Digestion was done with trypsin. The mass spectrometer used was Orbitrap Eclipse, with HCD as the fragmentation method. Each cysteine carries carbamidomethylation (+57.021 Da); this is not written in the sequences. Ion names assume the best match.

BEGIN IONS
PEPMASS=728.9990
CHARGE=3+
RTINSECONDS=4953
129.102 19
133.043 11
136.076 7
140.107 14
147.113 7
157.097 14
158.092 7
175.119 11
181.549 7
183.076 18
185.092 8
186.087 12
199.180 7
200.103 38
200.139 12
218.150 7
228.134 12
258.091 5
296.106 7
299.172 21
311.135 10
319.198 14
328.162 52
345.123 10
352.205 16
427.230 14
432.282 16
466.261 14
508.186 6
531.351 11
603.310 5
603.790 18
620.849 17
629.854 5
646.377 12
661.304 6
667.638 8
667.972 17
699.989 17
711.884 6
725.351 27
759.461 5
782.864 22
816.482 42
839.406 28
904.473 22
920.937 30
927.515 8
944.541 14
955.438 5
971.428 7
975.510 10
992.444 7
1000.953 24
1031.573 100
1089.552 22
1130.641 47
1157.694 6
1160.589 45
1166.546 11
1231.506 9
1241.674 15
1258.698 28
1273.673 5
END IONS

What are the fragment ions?
175.119 = y1+ +R, 352.205 = y5++, 466.261 = y7++ +LD, 603.790 = y9++ +CD, 661.304 = y10++ +D, 725.351 = y11++ +K, 782.864 = y12++ +D, 839.406 = y13++ +I, 920.937 = y14++ +Y, 1000.953 = y15++ +C, 667.638 = y15+++, 699.989 = y16+++ +P, 185.092 = b2+ +SP, 345.123 = b3+ +C, 508.186 = b4+ +Y, 158.092 = y1-NH3+, 992.444 = y15-NH3++, 157.097 = a2+, 133.043 = imm C(cam), 136.076 = imm Y, 667.972 = y15+++ M+1

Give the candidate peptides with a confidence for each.
SPCYIDKDCDLDIVCRR, confident, 99%
Likely also present: AQQVSQGLDVLTAK [z=2] - 147.113 = y1+, 200.103 = b2+, 218.150 = y2+, 319.198 = y3+, 328.162 = b3+, 427.230 = b4+, 432.282 = y4+, 531.351 = y5+, 646.377 = y6+, 759.461 = y7+, 816.482 = y8+, 944.541 = y9+, 1031.573 = y10+, 1130.641 = y11+, 1258.698 = y12+